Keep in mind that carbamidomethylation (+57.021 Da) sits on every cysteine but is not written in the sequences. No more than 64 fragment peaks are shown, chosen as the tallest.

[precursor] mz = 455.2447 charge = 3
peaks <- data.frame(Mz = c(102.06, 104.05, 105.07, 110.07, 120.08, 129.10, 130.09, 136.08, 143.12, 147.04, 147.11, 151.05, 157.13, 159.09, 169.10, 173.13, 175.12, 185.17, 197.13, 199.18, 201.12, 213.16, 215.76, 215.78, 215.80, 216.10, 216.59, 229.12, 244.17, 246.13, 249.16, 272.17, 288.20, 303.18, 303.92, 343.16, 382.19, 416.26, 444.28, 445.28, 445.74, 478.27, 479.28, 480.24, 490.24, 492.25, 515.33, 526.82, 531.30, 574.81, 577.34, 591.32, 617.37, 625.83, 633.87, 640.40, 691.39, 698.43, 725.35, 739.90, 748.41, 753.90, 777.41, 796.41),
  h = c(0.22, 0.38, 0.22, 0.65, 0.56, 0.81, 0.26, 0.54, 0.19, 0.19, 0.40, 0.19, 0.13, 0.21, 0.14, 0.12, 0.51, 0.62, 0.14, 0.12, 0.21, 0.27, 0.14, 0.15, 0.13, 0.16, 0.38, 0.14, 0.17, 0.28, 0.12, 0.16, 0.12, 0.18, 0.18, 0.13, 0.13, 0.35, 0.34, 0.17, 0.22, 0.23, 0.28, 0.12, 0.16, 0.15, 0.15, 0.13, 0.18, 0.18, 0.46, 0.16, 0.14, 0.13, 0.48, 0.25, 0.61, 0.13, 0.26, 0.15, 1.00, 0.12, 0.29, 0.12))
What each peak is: y1 = 175.12 | y2 = 303.18 | y3 = 416.26 | y4 = 515.33 | b4 = 492.25 | b5 = 591.32 | E immonium = 102.06 | F immonium = 120.08
First choice: SKEFVEEVIQR
Confidence: 0.90
Lower-ranked matches: none
Mods: none
Precursor error: -1.5 ppm
Cleavages seen: 6 of 10
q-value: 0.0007
Source protein: von Willebrand factor (Vwf, Q8CIZ8)
Taxon: Mus musculus
Measured neutral mass: 1362.712 Da

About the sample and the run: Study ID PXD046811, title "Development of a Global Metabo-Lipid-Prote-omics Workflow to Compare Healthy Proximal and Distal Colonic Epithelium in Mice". Organism of origin: Mus musculus. Sample details: genotype: wild type; health: healthy. Proteins were digested with trypsin. Acquisition: HCD on Q Exactive HF-X.